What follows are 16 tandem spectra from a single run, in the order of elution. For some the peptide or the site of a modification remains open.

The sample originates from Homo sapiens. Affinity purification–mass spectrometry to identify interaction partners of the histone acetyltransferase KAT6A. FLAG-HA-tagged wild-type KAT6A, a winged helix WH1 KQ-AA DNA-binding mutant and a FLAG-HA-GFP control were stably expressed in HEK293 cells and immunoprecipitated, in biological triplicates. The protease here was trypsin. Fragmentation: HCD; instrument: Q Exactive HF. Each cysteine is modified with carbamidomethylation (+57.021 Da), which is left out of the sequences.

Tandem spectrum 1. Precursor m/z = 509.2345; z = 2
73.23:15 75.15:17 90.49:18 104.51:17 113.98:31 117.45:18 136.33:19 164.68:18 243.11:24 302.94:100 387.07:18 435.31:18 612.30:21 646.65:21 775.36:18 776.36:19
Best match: NQYGWHGR (90%)
Organism: Homo sapiens
Measured neutral mass: 1016.454 Da
Peak labels: 243.11 = b2; 612.30 = y5; 775.36 = y6

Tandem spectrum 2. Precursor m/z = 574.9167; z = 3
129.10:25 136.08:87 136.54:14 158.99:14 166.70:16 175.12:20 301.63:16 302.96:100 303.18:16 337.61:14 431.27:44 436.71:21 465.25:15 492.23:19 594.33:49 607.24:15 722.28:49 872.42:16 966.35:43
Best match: YRDDGDEDYYKQR (99%)
Organism: Homo sapiens
Measured neutral mass: 1721.728 Da
Peak labels: 136.08 = Imm-Y; 594.33 = y4; 722.28 = b6; 431.27 = y3; 966.35 = b8; 436.71 = y6 2+; 175.12 = y1; 492.23 = y7-H2O 2+; 303.18 = y2; 872.42 = y6; 607.24 = b5

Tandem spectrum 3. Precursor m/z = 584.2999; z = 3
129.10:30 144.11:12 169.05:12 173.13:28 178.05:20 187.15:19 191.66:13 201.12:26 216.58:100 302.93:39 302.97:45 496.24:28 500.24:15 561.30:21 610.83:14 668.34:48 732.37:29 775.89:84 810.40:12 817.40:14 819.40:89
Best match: LSSQDVLRCQSSSKR (90%)
Organism: Homo sapiens
Measured neutral mass: 1749.878 Da
Peak labels: 819.40 = y14 2+; 775.89 = y13 2+; 668.34 = y11 2+; 732.37 = y12 2+; 496.24 = y8-NH3 2+; 173.13 = a2; 201.12 = b2; 561.30 = y9 2+; 610.83 = y10 2+; 810.40 = y14-H2O 2+

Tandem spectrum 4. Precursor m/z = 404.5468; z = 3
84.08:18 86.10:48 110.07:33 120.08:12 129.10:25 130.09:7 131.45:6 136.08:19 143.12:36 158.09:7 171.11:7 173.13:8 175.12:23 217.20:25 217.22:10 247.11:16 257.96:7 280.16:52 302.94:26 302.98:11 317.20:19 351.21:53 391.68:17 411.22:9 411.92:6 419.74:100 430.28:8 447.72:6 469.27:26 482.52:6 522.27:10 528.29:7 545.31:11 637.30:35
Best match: [Gln->pyro-Glu]-QYVHRDLAAR (99%)
Organism: Homo sapiens
Measured neutral mass: 1210.619 Da
Peak labels: 419.74 = y7 2+; 351.21 = y6 2+; 280.16 = y7 3+; 86.10 = Imm-L/I; 110.07 = Imm-H; 469.27 = y8 2+; 175.12 = y1; 136.08 = Imm-Y; 317.20 = y3; 391.68 = b6 2+; 247.11 = a2; 545.31 = y5; 411.22 = y7-NH3 2+; 430.28 = y4; 158.09 = y1-NH3

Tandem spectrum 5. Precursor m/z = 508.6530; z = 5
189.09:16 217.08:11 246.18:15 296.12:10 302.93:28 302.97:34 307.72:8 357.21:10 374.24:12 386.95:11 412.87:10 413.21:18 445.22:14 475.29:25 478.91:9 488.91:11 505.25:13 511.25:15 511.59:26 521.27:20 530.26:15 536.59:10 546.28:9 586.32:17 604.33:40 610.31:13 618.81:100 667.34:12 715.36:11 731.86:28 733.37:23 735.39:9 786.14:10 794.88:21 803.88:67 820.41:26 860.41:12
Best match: GSKDHNIRAQEPESGLSEETQVK (90%)
Organism: Homo sapiens
Measured neutral mass: 2538.229 Da
Peak labels: 618.81 = b11 2+; 803.88 = b15 2+; 604.33 = y5; 731.86 = b13 2+; 820.41 = y7; 475.29 = y4; 733.37 = y6; 794.88 = b15-H2O 2+; 586.32 = y5-H2O; 189.09 = int(ES-CO); 246.18 = y2; 445.22 = b12 3+; 505.25 = parent-NH3 5+; 374.24 = y3; 217.08 = int(ES); 715.36 = y6-H2O; 412.87 = b11 3+; 357.21 = y3-NH3

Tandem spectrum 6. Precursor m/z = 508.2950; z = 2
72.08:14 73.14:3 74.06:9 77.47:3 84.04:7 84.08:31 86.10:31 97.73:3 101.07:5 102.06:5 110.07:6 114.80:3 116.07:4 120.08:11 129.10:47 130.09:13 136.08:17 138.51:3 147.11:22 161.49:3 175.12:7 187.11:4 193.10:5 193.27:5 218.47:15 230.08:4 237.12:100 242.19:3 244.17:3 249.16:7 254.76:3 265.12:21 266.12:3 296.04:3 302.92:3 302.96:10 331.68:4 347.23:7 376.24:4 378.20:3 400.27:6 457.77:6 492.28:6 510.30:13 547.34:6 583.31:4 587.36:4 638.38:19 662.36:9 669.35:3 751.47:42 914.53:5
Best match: TYLKYSIK (99%)
Organism: Homo sapiens
Measured neutral mass: 1014.575 Da
Peak labels: 237.12 = a2; 129.10 = y1-H2O; 751.47 = y6; 84.08 = Imm-K-NH3; 86.10 = Imm-L/I; 147.11 = y1; 265.12 = b2; 638.38 = y5; 136.08 = Imm-Y; 510.30 = y4; 130.09 = y1-NH3; 74.06 = a1; 347.23 = y3; 492.28 = y4-H2O; 457.77 = y7 2+; 914.53 = y7; 376.24 = y6 2+; 669.35 = b5; 242.19 = y2-H2O; 378.20 = b3

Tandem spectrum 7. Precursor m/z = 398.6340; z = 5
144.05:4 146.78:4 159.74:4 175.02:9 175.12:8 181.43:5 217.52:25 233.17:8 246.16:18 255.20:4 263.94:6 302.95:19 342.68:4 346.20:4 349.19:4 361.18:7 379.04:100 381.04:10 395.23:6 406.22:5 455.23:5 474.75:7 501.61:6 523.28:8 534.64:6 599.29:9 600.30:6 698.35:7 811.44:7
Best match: KIFVGTKGIPHLVTHDAR (90%)
Organism: Homo sapiens
Measured neutral mass: 1988.134 Da
Peak labels: 246.16 = y2; 599.29 = y5; 523.28 = y9 2+; 175.12 = y1; 698.35 = y6; 361.18 = y3; 474.75 = y8 2+; 811.44 = y7; 395.23 = parent-NH3 5+; 406.22 = y7 2+; 349.19 = y9 3+

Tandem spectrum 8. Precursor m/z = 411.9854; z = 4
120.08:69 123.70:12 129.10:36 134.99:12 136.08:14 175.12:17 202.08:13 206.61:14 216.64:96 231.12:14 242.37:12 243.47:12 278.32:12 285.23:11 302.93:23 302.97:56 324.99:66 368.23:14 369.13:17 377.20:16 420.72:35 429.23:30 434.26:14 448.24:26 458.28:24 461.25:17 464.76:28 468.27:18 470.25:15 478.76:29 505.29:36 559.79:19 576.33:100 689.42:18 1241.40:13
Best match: KREELSNVLAAMRK (90%)
Organism: Homo sapiens
Measured neutral mass: 1643.912 Da
Peak labels: 576.33 = y5; 129.10 = y1-H2O; 505.29 = y4; 420.72 = b7-NH3 2+; 429.23 = b7 2+; 478.76 = b8 2+; 448.24 = b12 3+; 689.42 = y6; 470.25 = b8-NH3 2+; 434.26 = y3

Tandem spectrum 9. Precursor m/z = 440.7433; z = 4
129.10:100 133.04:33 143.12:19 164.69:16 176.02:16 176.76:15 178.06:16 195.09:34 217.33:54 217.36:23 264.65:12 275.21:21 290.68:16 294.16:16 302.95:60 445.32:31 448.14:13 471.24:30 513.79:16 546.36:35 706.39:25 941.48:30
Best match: GHVKLSDFGLCTGLKK (90%)
Measured neutral mass: 1758.944 Da
Peak labels: 129.10 = y1-H2O; 546.36 = y5; 195.09 = b2; 133.04 = Imm-C(cam); 445.32 = y4; 941.48 = b9; 471.24 = b9 2+; 706.39 = y6; 275.21 = y2; 294.16 = b3

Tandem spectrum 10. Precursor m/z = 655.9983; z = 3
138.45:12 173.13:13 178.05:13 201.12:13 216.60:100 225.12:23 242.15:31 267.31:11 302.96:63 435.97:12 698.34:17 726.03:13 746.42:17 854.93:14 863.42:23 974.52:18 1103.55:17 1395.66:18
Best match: LQESIEYEDLGKNNSVK (90%)
Organism: Homo sapiens
Measured neutral mass: 1964.973 Da
Peak labels: 242.15 = b2; 225.12 = b2-NH3; 863.42 = b7; 1395.66 = y12; 974.52 = y9; 698.34 = y12 2+; 1103.55 = y10; 746.42 = y7

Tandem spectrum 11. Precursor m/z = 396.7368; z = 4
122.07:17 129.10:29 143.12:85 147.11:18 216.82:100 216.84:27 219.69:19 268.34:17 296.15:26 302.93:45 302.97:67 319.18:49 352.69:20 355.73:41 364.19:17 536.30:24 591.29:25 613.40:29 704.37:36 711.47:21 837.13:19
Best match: GLPDAHLGLPPGLAKK (90%)
Organism: Homo sapiens
Measured neutral mass: 1582.918 Da
Peak labels: 143.12 = a2; 355.73 = y7 2+; 704.37 = b7; 613.40 = y6; 129.10 = y1-H2O; 296.15 = b6 2+; 591.29 = b6; 352.69 = b7 2+; 147.11 = y1

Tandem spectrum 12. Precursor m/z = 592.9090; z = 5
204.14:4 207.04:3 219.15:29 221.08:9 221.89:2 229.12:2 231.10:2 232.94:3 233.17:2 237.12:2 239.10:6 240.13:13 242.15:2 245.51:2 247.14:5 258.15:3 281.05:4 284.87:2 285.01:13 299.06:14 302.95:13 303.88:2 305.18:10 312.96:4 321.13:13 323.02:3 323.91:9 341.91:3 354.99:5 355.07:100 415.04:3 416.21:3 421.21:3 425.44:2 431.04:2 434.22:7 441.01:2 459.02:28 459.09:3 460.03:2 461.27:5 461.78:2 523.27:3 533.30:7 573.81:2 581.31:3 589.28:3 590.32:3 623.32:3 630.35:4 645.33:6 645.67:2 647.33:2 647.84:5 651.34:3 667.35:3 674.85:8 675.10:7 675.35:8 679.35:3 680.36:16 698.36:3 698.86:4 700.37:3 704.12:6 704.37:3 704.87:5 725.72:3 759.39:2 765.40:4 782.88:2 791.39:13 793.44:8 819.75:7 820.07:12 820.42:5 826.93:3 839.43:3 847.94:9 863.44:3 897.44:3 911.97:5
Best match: FVEKYTELQKLGETDEEKLFVETGK (99%)
Organism: Homo sapiens
Measured neutral mass: 2959.509 Da
Peak labels: 219.15 = a2; 680.36 = y6; 791.39 = y14 2+; 305.18 = y3; 847.94 = y15 2+; 793.44 = y7; 533.30 = y5; 434.22 = y4; 819.75 = y21 3+; 247.14 = b2; 647.84 = y11 2+; 911.97 = y16 2+; 461.27 = y8 2+; 204.14 = y2; 698.86 = y12 2+ iso1; 765.40 = y20 3+; 590.32 = y10 2+; 698.36 = y12 2+; 667.35 = b5; 416.21 = y4-H2O; 839.43 = y15-NH3 2+; 581.31 = y10-H2O 2+; 897.44 = b7; 258.15 = y5-H2O 2+; 421.21 = int(EKY); 782.88 = y14-NH3 2+

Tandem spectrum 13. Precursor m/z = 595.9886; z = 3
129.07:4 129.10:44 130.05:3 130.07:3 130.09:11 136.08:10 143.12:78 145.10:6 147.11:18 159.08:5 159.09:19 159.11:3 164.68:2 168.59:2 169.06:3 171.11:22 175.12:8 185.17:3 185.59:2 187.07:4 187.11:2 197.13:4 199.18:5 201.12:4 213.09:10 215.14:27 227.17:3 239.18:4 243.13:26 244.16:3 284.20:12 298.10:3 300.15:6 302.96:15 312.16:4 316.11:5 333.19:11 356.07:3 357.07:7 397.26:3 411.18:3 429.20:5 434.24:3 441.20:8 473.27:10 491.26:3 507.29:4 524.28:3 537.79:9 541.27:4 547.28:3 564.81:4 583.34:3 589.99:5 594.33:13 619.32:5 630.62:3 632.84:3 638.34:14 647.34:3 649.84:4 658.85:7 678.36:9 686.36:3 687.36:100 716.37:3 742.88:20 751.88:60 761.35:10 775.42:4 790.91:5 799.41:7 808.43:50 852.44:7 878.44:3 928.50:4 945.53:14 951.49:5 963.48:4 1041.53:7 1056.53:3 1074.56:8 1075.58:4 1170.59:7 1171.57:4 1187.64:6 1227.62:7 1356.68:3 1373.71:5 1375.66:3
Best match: GILEGELEGIRGAGTWK (99%)
Organism: Homo sapiens
Measured neutral mass: 1784.944 Da
Peak labels: 687.36 = y13 2+; 143.12 = a2; 751.88 = y14 2+; 808.43 = y15 2+; 129.10 = y1-H2O; 215.14 = int(LE-CO); 243.13 = int(LE); 171.11 = b2; 742.88 = y14-H2O 2+; 159.09 = Imm-W; 147.11 = y1; 945.53 = y9; 594.33 = y11 2+; 284.20 = b3; 333.19 = y2; 130.09 = y1-NH3; 473.27 = y9 2+; 678.36 = y13-H2O 2+; 537.79 = y10 2+; 1074.56 = y10; 658.85 = y12 2+; 799.41 = y15-H2O 2+; 300.15 = int(LEG); 316.11 = int(EGE); 619.32 = y6; 1373.71 = y13; 589.99 = parent-H2O 3+; 429.20 = int(LEGE); 159.08 = int(GT); 775.42 = y7; 187.07 = int(EG); 649.84 = y12-H2O 2+; 928.50 = y9-NH3; 129.07 = int(GA); 491.26 = y4; 169.06 = int(EG-H2O); 434.24 = y3; 298.10 = int(EGE-H2O)

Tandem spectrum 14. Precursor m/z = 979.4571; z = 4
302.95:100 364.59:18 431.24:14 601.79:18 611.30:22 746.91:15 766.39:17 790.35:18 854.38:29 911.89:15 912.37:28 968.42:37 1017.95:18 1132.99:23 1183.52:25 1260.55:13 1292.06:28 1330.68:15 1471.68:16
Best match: KHHNSSVVTETISETTEVLDEPFEDSDSERPM[Oxidation]PR (60%)
Measured neutral mass: 3913.799 Da
Peak labels: 968.42 = y16 2+; 854.38 = y14 2+; 1183.52 = y20 2+; 1132.99 = y19 2+; 601.79 = b11-H2O 2+; 1017.95 = y17 2+; 766.39 = b14-H2O 2+; 911.89 = y15 2+

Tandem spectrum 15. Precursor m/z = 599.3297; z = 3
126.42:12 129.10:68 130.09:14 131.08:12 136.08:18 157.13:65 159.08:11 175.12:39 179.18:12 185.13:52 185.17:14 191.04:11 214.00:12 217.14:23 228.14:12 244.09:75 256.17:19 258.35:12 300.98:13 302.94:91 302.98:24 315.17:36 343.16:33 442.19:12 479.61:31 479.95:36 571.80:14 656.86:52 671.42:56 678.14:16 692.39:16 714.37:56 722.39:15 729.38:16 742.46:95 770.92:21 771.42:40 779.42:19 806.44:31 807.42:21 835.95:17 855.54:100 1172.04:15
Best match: ALALDLGSPAALREWGR (90%)
Organism: Homo sapiens
Measured neutral mass: 1794.967 Da
Peak labels: 157.13 = a2; 714.37 = y13 2+; 656.86 = y12 2+; 185.13 = b2; 175.12 = y1; 806.44 = y15 2+; 770.92 = y14 2+; 256.17 = b3; 571.80 = y10 2+
Likely interfering peptide: DAGVIAGLNVLR/2 at m/z 599.35, with 244.09 = b3; 343.16 = b4; 671.42 = y6; 742.46 = y7; 855.54 = y8

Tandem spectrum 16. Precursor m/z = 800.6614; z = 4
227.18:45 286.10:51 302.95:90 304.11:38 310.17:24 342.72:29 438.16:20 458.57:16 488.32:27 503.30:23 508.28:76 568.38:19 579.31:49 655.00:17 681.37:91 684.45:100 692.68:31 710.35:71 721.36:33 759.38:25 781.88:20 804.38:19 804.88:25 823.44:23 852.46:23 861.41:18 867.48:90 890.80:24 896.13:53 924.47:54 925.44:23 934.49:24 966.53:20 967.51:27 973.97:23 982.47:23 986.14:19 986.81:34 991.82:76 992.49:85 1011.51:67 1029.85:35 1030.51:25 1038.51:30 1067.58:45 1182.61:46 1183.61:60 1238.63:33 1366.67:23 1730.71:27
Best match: LLGDDPKEEEKLESHLQNLSTLMAPTYK (90%)
Organism: Homo sapiens
Measured neutral mass: 3198.616 Da
Peak labels: 508.28 = y4; 991.82 = y26 3+; 710.35 = y6; 1011.51 = y9; 924.47 = y8; 896.13 = y23 3+; 579.31 = y5; 227.18 = b2; 1238.63 = y11; 692.68 = b18 3+; 1038.51 = b18 2+; 759.38 = b20 3+; 310.17 = y2; 934.49 = y24 3+; 823.44 = y7